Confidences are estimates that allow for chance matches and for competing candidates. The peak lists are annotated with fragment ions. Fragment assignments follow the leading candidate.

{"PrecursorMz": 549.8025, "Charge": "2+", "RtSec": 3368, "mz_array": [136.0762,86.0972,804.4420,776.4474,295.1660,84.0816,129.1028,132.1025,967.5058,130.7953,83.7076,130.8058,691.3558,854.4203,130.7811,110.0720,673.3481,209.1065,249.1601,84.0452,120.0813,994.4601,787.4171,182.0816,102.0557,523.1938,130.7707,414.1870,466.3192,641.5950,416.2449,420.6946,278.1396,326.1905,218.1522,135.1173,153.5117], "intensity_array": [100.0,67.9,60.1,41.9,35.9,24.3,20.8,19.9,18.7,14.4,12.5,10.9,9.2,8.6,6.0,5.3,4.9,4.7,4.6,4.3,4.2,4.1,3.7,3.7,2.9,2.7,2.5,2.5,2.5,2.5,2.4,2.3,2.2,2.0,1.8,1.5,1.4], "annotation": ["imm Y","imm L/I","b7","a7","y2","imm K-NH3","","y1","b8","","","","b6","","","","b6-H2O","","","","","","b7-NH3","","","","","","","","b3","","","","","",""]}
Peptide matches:
- KMRTSSIYL 99%
Modifications: none
Calculated monoisotopic mass: 1097.5903 Da
Matched intensity: 75%
Bond coverage: 4 of 8
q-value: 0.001
From protein: ATP-dependent DNA/RNA helicase DHX36 (DHX36, Q9H2U1)
Measured neutral mass: 1097.590 Da
Order not shown by the fragments: K1-R3, T4-S6

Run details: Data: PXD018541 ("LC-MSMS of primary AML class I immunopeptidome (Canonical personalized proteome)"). Biological source: Homo sapiens. The sample: material: leukemic blasts; clinical group: acute myeloid leukemia; extract: MHC class I peptides. Sample preparation did not include digestion with a protease. Instrument used: Q Exactive HF.